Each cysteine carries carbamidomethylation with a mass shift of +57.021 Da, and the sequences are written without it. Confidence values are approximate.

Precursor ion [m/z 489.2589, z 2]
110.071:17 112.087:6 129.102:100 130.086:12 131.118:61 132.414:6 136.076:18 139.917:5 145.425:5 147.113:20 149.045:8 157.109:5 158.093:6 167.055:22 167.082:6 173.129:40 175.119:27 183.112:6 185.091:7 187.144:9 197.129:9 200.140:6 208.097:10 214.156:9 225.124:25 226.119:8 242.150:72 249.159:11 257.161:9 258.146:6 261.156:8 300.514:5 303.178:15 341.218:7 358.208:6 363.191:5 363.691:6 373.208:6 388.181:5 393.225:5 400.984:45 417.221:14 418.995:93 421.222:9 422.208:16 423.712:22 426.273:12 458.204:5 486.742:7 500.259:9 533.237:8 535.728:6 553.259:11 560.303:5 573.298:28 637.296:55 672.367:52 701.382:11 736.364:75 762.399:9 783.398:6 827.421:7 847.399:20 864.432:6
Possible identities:
  LQVSQM(+15.99)QK, 99%
Modifications: oxidation on M6 | Formula: C40H72N12O14S | Theoretical neutral mass: 976.5012 Da | Precursor mass error: +2.1 ppm | Protein match: non-specific serine/threonine protein kinase (EHI_156670, C4MB14) | Residues: 7-14 | Observed mass: 976.503 Da
Fragment assignments: y1 = 147.113 | y3 = 422.208 | y5 = 637.296 | y6 = 736.364 | y7 = 864.432 | b2 = 242.150 | b3 = 341.218 | y1-18 = 129.102 | y1-17 = 130.086 | y2-18 = 257.161 | y2-17 = 258.146 | y3-64 = 358.208 | y4-17 = 533.237 | y5-64 = 573.298 | y6-64 = 672.367 | y7-17 = 847.399 | y7-18^2 = 423.712 | b2-17 = 225.124 | a2 = 214.156

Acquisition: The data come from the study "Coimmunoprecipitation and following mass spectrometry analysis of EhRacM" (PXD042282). Sample: Entamoeba histolytica HM-1:IMSS. Experimental condition: strain: HM-1:IMSS; material: trophozoites; genotype: empty vector (pEhEx-HA mock); treatment: DSP crosslinking; medium: BIS medium; extract: anti-HA co-immunoprecipitation eluate. The proteins were cleaved with trypsin. Instrument for these spectra: Orbitrap Fusion Lumos.